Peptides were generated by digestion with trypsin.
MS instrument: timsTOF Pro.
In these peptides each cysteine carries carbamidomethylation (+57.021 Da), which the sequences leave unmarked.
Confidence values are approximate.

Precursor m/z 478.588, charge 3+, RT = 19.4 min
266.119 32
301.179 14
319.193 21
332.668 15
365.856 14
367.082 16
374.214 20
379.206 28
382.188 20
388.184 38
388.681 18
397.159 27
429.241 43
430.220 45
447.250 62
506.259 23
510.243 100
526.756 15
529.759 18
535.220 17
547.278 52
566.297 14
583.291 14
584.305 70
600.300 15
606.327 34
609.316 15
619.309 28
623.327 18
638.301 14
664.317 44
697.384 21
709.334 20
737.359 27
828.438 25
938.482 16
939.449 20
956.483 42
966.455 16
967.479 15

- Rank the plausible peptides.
  NLIHQMLHQATK
Match confidence: very high
Competing matches: none close

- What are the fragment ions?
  {"301.179": "y3-18", "319.193": "y3", "379.206": "IHQ internal", "382.188": "MLH internal", "397.159": "HQM internal", "429.241": "y4-18", "430.220": "y4-17", "447.250": "y4", "510.243": "IHQM internal", "547.278": "y9^2", "566.297": "y5-18", "584.305": "y5", "606.327": "b5", "697.384": "y6", "737.359": "b6", "938.482": "y8-18", "939.449": "y8-17", "956.483": "y8"}

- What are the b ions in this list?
  b5 and b6.

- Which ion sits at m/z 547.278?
  The peak at m/z 547.278 is the ion y9^2, which here means the last 9 residues (HQMLHQATK), charge 2+.

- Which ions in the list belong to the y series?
  y3, y4, y5, y6, y8 and y9.

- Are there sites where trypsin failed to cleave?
  Missed cleavages: none.